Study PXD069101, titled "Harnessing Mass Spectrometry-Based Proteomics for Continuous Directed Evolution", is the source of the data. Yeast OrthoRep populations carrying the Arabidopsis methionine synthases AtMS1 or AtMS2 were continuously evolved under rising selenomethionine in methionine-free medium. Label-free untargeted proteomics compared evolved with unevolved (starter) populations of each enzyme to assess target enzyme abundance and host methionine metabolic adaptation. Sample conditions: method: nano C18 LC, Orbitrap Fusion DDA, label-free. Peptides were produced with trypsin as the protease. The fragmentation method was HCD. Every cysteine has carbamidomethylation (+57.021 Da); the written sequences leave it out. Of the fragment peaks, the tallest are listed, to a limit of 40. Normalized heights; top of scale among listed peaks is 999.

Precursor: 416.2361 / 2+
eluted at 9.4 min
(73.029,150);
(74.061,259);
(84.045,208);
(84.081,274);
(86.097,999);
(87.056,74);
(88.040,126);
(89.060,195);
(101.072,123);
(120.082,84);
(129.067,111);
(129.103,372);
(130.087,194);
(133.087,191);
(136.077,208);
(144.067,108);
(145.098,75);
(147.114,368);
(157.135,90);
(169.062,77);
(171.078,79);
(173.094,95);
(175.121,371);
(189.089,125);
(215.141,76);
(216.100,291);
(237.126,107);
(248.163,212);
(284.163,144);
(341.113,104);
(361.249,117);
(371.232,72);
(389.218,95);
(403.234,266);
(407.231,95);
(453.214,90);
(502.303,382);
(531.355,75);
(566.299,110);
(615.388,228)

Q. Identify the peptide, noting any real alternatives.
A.
1. QGDGLLTK	0.99

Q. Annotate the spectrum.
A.
y1 +K: 147.114
y2 +T: 248.163
y3 +L: 361.249
y5 +GL: 531.355
y1-H2O: 129.103
y1-NH3: 130.087
b2-NH3: 169.062
b4-NH3: 341.113
b5-H2O: 453.214
b6-H2O: 566.299
a1: 101.072
p-H2O²⁺: 407.231
imm(T): 74.061
imm(Q-NH3): 84.045
imm(K-NH3): 84.081
imm(L/I): 86.097
imm(D): 88.040

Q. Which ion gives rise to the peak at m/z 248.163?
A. The peak at m/z 248.163 is y2: the last 2 residues (TK), charge 1+.

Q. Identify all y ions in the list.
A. y1, y2, y3 and y5.